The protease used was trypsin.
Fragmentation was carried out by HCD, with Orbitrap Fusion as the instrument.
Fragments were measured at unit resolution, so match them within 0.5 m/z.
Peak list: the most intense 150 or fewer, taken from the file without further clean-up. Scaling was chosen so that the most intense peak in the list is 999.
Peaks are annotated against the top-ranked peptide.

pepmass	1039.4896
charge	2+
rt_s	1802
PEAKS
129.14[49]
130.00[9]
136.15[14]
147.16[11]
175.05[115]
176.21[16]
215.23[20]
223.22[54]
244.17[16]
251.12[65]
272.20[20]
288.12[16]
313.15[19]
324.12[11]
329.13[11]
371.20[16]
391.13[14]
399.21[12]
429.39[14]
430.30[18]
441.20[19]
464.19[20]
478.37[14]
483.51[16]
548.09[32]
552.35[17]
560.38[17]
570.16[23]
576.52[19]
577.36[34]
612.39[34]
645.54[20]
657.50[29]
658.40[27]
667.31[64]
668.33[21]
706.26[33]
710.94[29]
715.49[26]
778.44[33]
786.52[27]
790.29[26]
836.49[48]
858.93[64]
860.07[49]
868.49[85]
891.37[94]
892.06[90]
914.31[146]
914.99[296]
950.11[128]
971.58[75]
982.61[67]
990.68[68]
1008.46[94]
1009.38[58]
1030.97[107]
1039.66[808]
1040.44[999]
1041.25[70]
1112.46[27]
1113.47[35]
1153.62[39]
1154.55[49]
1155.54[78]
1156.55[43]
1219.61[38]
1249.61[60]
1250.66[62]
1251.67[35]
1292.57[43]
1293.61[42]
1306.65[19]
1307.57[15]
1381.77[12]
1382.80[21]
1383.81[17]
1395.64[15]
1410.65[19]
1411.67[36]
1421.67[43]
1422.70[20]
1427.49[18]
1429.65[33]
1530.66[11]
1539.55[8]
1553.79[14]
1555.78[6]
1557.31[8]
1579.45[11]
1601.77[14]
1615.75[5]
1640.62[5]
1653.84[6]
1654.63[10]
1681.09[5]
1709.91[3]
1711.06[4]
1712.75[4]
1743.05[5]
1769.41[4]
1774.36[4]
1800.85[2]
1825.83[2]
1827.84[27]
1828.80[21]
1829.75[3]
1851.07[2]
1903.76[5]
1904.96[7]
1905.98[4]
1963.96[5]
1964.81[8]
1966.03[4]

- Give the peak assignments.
  175.05: y1 | 391.13: y3 | 667.31: y5 | 1008.46: y8 | 1155.54: y9 | 1292.57: y10 | 1429.65: y11 | 715.49: y11++ | 1530.66: y12 | 1601.77: y13 | 1827.84: y15 | 914.31: y15++ | 251.12: b2 | 786.52: b7 | 1411.67: b12 | 1903.76: b16 | 272.20: y2-H2O | 1712.75: y14-H2O | 223.22: a2 | 136.15: imm(Y) | 668.33: y5 13C | 1009.38: y8 13C | 1156.55: y9 13C | 1293.61: y10 13C | 1828.80: y15 13C

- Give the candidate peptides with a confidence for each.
  1) HLPEATHHFPEDYITDR (confidence 99%)

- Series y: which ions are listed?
  y1, y3, y5, y8, y9, y10, y11, y12, y13 and y15.

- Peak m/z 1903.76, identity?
  The annotation at m/z 1903.76 is b16, which stands for the first 16 residues (HLPEATHHFPEDYITD), charge 1+.